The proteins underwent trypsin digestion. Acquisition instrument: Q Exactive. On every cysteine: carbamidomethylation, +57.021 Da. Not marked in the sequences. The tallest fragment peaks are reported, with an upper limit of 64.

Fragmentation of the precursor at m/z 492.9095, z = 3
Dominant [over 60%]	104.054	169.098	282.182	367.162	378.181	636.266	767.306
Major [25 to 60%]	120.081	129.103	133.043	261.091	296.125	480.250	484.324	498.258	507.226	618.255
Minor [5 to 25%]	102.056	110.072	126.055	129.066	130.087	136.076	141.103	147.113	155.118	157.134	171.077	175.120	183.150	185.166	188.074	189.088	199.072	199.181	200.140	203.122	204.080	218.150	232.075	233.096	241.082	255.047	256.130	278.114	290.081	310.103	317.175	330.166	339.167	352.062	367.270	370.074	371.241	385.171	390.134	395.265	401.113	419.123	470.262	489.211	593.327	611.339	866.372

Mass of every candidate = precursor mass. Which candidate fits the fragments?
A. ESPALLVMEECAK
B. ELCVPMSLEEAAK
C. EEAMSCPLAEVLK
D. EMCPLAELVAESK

(A)

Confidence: 99%
Ions assigned: 102.06 [a1] | 104.05 [imm. M] | 129.10 [y1-H2O] | 130.09 [y1-NH3] | 133.04 [imm. C(cam)] | 141.10 [int. PA-CO] | 147.11 [y1] | 169.10 [int. PA] | 189.09 [a2] | 199.07 [b2-H2O] | 200.14 [y2-H2O] | 204.08 [int. CA-CO] | 218.15 [y2] | 232.08 [int. CA] | 233.10 [int. ME-CO] | 256.13 [int. SPA] | 261.09 [int. ME] | 282.18 [int. PAL] | 290.08 [int. EC] | 296.13 [b3-H2O] | 367.16 [b4-H2O] | 378.18 [y3] | 385.17 [b4] | 390.13 [int. MEE] | 395.27 [int. PALL] | 401.11 [int. EEC-H2O] | 419.12 [int. EEC] | 470.26 [a5] | 480.25 [b5-H2O] | 489.21 [y4-H2O] | 498.26 [b5] | 507.23 [y4] | 593.33 [b6-H2O] | 611.34 [b6] | 618.26 [y5-H2O] | 636.27 [y5] | 767.31 [y6] | 866.37 [y7]